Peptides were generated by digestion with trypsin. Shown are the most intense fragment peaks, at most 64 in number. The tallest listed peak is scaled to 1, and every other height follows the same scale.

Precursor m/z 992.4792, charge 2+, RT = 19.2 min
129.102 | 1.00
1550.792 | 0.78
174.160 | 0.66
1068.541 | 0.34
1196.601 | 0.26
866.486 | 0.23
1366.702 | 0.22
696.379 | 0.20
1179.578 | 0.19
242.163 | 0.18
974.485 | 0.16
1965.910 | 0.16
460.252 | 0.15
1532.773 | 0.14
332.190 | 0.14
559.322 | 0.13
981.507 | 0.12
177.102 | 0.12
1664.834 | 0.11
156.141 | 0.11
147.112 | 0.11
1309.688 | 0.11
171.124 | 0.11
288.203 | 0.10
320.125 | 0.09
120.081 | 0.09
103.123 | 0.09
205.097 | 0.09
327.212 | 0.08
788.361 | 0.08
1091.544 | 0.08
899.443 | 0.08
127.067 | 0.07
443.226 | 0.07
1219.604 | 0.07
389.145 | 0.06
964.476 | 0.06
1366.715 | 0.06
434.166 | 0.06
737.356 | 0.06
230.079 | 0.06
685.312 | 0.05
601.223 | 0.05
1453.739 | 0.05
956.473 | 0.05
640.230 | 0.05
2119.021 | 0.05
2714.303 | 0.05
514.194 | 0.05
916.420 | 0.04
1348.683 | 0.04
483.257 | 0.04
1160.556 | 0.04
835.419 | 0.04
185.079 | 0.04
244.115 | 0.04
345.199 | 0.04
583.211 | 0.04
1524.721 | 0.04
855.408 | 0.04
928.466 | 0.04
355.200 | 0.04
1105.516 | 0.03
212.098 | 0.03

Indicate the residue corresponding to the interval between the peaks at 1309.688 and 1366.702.
The spacing comes out at 57.014. That corresponds to glycine (G), residue mass 57.021.

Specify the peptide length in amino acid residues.
19 residues long.

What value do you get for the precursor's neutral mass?
1982.944 Da = 2 × (m/z − 1.00728).

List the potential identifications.
1. GFDNPSGLQSN(deam)GLHVQGQK, 0.99

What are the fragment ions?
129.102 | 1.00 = y1-H2O
1550.792 | 0.78 = y15
174.160 | 0.66 = ?
1068.541 | 0.34 = y10
1196.601 | 0.26 = y11
866.486 | 0.23 = y8
1366.702 | 0.22 = y13
696.379 | 0.20 = y6
1179.578 | 0.19 = y11-NH3
242.163 | 0.18 = ?
974.485 | 0.16 = ?
1965.910 | 0.16 = ?
460.252 | 0.15 = y4
1532.773 | 0.14 = y15-H2O
332.190 | 0.14 = y3
559.322 | 0.13 = y5
981.507 | 0.12 = y9
177.102 | 0.12 = a2
1664.834 | 0.11 = y16
156.141 | 0.11 = ?
147.112 | 0.11 = y1
1309.688 | 0.11 = y12
171.124 | 0.11 = ?
288.203 | 0.10 = ?
320.125 | 0.09 = b3
120.081 | 0.09 = Imm-F
103.123 | 0.09 = ?
205.097 | 0.09 = b2
327.212 | 0.08 = ?
788.361 | 0.08 = b8
1091.544 | 0.08 = ?
899.443 | 0.08 = ?
127.067 | 0.07 = ?
443.226 | 0.07 = y4-NH3
1219.604 | 0.07 = ?
389.145 | 0.06 = ?
964.476 | 0.06 = y9-NH3
1366.715 | 0.06 = ?
434.166 | 0.06 = b4
737.356 | 0.06 = ?
230.079 | 0.06 = DN internal
685.312 | 0.05 = ?
601.223 | 0.05 = b6-NH3
1453.739 | 0.05 = y14
956.473 | 0.05 = ?
640.230 | 0.05 = ?
2119.021 | 0.05 = ?
2714.303 | 0.05 = ?
514.194 | 0.05 = b5-NH3
916.420 | 0.04 = b9
1348.683 | 0.04 = y13-H2O
483.257 | 0.04 = PSGLQ internal
1160.556 | 0.04 = ?
835.419 | 0.04 = ?
185.079 | 0.04 = ?
244.115 | 0.04 = ?
345.199 | 0.04 = ?
583.211 | 0.04 = ?
1524.721 | 0.04 = b15
855.408 | 0.04 = b17^2
928.466 | 0.04 = ?
355.200 | 0.04 = PSGL internal
1105.516 | 0.03 = ?
212.098 | 0.03 = ?

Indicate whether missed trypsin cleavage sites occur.
No.

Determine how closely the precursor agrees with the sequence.
m/z (calc) = 992.4796; error = -0.4 ppm.

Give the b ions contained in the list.
b2, b3, b4, b8, b9, b15 and b17.